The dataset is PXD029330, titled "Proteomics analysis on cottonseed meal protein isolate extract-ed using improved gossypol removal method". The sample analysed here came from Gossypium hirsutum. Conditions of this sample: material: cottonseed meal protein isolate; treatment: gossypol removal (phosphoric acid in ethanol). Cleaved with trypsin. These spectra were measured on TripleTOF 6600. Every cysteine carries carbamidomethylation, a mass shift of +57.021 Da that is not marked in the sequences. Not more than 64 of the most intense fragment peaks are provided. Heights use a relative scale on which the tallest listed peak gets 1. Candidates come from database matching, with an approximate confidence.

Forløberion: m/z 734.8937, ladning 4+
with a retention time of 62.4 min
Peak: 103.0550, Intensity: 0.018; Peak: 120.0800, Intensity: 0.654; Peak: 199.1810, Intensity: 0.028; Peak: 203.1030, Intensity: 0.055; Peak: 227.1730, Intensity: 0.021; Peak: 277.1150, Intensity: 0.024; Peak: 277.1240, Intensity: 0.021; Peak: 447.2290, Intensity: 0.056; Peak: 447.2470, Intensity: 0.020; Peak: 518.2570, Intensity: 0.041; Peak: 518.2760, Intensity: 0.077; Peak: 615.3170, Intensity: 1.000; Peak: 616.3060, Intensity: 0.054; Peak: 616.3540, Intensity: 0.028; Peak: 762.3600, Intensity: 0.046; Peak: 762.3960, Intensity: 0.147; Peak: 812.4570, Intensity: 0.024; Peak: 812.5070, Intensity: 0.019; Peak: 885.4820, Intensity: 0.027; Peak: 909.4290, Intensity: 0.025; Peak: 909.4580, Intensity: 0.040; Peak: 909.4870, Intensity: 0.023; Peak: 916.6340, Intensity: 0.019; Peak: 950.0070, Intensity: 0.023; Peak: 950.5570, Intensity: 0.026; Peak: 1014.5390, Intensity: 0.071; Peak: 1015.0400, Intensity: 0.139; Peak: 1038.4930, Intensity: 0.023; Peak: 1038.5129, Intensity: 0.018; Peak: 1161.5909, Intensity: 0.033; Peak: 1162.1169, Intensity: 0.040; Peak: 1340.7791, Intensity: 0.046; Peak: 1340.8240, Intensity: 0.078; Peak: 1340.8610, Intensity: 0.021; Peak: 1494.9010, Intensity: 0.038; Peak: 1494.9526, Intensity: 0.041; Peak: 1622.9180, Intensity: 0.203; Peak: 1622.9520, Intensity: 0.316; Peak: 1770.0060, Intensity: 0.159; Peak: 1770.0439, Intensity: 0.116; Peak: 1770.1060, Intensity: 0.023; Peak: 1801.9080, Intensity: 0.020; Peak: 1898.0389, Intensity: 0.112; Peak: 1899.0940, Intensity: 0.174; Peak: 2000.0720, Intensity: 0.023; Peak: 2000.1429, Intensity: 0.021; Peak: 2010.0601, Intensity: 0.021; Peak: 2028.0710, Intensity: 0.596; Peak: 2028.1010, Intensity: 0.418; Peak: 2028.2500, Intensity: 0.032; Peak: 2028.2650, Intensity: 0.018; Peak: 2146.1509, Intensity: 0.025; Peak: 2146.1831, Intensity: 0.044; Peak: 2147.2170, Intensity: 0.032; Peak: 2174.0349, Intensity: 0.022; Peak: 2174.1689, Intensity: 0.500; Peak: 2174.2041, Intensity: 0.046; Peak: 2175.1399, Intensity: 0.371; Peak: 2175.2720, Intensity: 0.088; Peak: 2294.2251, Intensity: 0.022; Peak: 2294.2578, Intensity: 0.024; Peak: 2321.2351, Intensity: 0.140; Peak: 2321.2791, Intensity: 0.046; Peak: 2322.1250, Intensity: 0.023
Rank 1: LIIAVLHRPVNNPGQFEEFFPAGSQR
How sure: fairly high, 90%
Modifications: none
Chemical formula: C135H206N38O36
Precursor error: -0.0 ppm
Intensity explained: 57%
Fragment matches:
- 120.0800: imm(F)
- 199.1810: a2
- 227.1730: b2
- 447.2290: y4
- 518.2760: y5
- 615.3170: y6
- 762.3960: y7
- 909.4580: y8
- 1014.5390: b18++
- 1015.0400: b18++ M+1
- 1038.4930: y9
- 1340.8240: b12
- 1494.9010: b14
- 1622.9520: b15
- 1770.0060: b16
- 1899.0940: b17
- 2010.0601: b18-H2O
- 2028.1010: b18
- 2175.1399: b19